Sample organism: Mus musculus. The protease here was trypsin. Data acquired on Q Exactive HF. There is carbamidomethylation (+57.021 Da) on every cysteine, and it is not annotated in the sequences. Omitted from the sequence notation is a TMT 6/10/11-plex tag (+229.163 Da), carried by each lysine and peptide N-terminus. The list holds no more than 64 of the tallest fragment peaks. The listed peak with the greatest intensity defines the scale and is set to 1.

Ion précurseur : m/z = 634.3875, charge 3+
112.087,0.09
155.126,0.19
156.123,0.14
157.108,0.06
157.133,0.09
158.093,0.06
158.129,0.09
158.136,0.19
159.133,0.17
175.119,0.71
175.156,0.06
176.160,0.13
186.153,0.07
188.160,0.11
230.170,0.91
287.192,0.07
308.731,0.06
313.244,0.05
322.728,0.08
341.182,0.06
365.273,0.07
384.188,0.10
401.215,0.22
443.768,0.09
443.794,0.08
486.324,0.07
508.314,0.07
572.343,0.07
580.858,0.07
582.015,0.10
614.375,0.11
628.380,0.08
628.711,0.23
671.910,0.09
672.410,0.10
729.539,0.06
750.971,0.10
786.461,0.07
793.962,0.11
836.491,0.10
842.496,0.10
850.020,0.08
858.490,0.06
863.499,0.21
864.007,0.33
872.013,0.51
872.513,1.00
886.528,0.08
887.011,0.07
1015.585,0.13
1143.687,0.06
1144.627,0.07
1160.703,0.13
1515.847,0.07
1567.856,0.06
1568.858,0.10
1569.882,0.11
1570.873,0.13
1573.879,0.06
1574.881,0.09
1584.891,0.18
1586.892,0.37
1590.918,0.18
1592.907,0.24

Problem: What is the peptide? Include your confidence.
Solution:
* GKLEEQKPER 0.99

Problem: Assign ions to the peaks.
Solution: 112.087: R-NH3 immonium | 157.108: y1-H2O | 158.093: y1-NH3 | 175.119: y1 | 230.170: intact tag | 287.192: b1 | 322.728: b2²⁺ | 384.188: y3-NH3 | 401.215: y3 | 443.768: y5²⁺ | 443.794: b4²⁺ | 508.314: b5²⁺ | 572.343: b6²⁺ | 628.380: precursor-H2O³⁺ | 628.711: precursor-NH3³⁺ | 729.539: a3 | 750.971: b7²⁺ | 886.528: y5 | 1015.585: y6 | 1143.687: b6 | 1144.627: y7

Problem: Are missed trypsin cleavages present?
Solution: 1 found, after K2.